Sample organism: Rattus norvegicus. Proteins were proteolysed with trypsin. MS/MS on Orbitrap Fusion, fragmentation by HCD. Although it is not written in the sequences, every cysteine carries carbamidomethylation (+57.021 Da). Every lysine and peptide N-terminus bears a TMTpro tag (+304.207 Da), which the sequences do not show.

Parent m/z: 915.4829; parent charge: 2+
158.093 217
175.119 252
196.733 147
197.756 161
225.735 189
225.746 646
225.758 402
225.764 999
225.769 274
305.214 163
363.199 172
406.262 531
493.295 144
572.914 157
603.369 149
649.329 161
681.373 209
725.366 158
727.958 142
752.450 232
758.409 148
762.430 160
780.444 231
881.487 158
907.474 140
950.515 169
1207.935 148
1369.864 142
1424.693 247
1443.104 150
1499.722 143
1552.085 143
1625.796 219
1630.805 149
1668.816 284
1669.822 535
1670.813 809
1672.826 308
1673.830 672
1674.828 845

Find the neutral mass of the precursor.
The calculation (m/z − 1.00728) × 2 returns 1828.951 Da.

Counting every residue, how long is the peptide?
Length: 15 residues.

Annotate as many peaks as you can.
158.09 [y1-NH3] | 175.12 [y1] | 305.21 [whole tag] | 363.20 [y3] | 406.26 [b1] | 493.30 [b2] | 649.33 [y6] | 681.37 [b4] | 752.45 [a5] | 762.43 [b5-H2O] | 780.44 [b5] | 881.49 [b6] | 950.52 [b7-H2O] | 1424.69 [y14]

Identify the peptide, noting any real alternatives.
TSTSVTSVNQASTSR (prob. 99%)

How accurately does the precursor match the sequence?
The error is +3.3 ppm relative to the theoretical m/z of 915.4798.

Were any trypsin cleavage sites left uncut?
None were missed.